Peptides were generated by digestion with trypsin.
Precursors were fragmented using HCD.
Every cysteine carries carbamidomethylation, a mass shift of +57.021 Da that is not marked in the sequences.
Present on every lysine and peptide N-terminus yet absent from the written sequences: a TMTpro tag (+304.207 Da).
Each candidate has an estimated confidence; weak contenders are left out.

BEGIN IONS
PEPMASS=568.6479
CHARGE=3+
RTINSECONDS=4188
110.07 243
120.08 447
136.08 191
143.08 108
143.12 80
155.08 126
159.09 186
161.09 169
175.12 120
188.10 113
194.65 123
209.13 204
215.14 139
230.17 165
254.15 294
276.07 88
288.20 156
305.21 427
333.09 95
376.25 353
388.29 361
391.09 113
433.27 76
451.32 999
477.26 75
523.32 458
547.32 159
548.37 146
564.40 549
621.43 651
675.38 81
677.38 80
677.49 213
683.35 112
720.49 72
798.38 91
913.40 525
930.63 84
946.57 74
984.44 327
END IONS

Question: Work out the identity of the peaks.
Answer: 451.32 y1+; 564.40 y2+; 621.43 y3+; 720.49 y4+; 376.25 b1+; 523.32 b2+; 683.35 b3+; 798.38 b4+; 913.40 b5+; 984.44 b6+; 276.07 int CD; 391.09 int CDD; 120.08 F immonium; 305.21 whole tag

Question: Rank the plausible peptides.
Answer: AFCDDAVGLK
ID confidence: 0.99

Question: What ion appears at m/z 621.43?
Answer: m/z 621.43 is y3+: the last 3 residues (GLK), charge 1+.